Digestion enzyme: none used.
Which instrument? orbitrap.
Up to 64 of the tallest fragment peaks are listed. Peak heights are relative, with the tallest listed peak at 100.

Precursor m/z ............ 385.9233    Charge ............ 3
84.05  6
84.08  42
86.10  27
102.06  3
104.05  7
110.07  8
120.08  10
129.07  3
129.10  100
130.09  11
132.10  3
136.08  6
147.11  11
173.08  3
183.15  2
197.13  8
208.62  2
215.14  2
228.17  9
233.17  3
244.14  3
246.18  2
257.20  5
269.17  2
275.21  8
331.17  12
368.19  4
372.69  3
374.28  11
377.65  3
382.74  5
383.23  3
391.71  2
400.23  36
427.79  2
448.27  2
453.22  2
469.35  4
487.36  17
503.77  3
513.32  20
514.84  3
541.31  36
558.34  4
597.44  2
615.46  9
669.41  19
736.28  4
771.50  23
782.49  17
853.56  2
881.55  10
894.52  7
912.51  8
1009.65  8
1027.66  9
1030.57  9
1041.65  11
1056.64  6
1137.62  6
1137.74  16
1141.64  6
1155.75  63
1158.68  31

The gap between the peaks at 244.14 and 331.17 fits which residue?
Gap: 87.03 | Match: serine (S) | Residue mass: 87.03

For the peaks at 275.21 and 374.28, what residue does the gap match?
For a gap of 99.07, the match is valine (V), with residue mass 99.07.

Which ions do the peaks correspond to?
129.10 is y1-H2O | 84.08 is imm. K-NH3 | 541.31 is b5 | 86.10 is imm. L/I | 513.32 is a5 | 669.41 is b6 | 782.49 is b7 | 487.36 is y4 | 331.17 is b3 | 130.09 is y1-NH3 | 147.11 is y1 | 374.28 is y3 | 881.55 is b8 | 615.46 is y5 | 275.21 is y2 | 1009.65 is b9 | 382.74 is b7-H2O 2+ | 257.20 is y2-H2O | 469.35 is y4-H2O | 244.14 is b2 | 853.56 is a8

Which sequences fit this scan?
SRSPLKIVKK [high, 99%]

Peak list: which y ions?
y1, y2, y3, y4 and y5.

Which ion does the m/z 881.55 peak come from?
m/z 881.55, ion b8, the first 8 residues (SRSPLKIV), charge 1+.